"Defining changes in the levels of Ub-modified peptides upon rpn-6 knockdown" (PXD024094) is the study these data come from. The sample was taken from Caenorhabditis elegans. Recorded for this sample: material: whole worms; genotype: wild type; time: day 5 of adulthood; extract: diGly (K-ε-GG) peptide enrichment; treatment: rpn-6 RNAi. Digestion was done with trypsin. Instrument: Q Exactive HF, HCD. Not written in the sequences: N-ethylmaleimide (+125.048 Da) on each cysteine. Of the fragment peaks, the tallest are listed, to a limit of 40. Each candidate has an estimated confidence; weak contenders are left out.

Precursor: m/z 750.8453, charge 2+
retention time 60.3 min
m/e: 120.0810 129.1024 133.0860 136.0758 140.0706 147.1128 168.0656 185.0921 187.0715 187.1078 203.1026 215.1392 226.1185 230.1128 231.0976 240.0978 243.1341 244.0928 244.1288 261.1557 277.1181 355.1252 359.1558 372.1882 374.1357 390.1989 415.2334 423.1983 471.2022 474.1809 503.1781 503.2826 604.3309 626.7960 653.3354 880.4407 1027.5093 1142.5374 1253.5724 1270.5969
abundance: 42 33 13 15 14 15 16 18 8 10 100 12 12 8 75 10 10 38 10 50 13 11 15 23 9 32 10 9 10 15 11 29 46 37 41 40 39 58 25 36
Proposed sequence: TEQDFEFTLENK - very high
PTMs: none; Elemental formula: C66H97N15O25; Calculated monoisotopic mass: 1499.6780 Da; Precursor mass error: -1.3 ppm; Explained intensity: 78%; Cleavage: one end was not made by the enzyme; Order not shown by the fragments: T1-E2, E6-F7
Peak identities: 203.1026 = a2, 231.0976 = b2, 1142.5374 = y9, 261.1557 = y2, 604.3309 = y5, 120.0810 = F immonium, 880.4407 = y7, 1027.5093 = y8, 244.0928 = internal-QD, 626.7960 = y10-H2O^2+, 1270.5969 = y10, 129.1024 = y1-H2O, 390.1989 = y3, 503.2826 = y4, 1253.5724 = y10-NH3, 372.1882 = y3-H2O, 147.1128 = y1, 474.1809 = b4, 359.1558 = b3, 277.1181 = internal-FE, 215.1392 = internal-TL, 243.1341 = internal-LE, 244.1288 = y2-NH3